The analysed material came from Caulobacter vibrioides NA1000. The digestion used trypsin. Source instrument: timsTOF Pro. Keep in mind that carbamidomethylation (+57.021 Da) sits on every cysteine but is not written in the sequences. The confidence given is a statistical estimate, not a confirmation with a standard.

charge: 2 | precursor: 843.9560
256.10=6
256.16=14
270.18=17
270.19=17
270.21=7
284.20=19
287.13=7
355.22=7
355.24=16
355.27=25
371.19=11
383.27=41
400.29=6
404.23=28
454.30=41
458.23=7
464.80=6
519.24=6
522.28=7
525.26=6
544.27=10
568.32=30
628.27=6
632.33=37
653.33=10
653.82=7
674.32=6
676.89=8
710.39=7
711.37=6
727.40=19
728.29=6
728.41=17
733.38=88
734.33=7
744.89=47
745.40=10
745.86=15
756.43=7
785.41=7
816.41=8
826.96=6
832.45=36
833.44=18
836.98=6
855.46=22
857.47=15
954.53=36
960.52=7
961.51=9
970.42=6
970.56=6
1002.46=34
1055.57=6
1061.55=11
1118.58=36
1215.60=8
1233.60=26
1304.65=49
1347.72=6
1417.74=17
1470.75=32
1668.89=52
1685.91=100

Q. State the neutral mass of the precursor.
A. 1685.897 Da, calculated as (m/z − 1.00728) × 2.

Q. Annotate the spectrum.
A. 404.23 y4 | 632.33 y6 | 733.38 y7 | 832.45 y8 | 960.52 y9 | 1061.55 y10 | 1118.58 y11 | 1233.60 y12 | 1304.65 y13 | 1417.74 y14 | 744.89 y15(2+) | 270.18 b3 | 383.27 b4 | 454.30 b5 | 727.40 b8 | 855.46 b9 | 954.53 b10 | 1055.57 b11 | 522.28 y10-18(2+) | 1215.60 y12-18 | 1470.75 y15-18 | 785.41 y16-18(2+) | 355.27 a4 | 256.16 internal ALA | 284.20 internal VAL | 355.24 internal VALA | 371.19 internal ALAD

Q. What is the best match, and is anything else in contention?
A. VVALADGTQVTLDGATR, near certain, 99%

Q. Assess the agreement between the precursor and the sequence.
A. A theoretical m/z of 843.9547 puts the error at +1.6 ppm.

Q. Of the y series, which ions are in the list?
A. y4, y6, y7, y8, y9, y10, y11, y12, y13, y14 and y15.

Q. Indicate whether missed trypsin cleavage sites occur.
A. None were missed.

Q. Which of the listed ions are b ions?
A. b3, b4, b5, b8, b9, b10 and b11.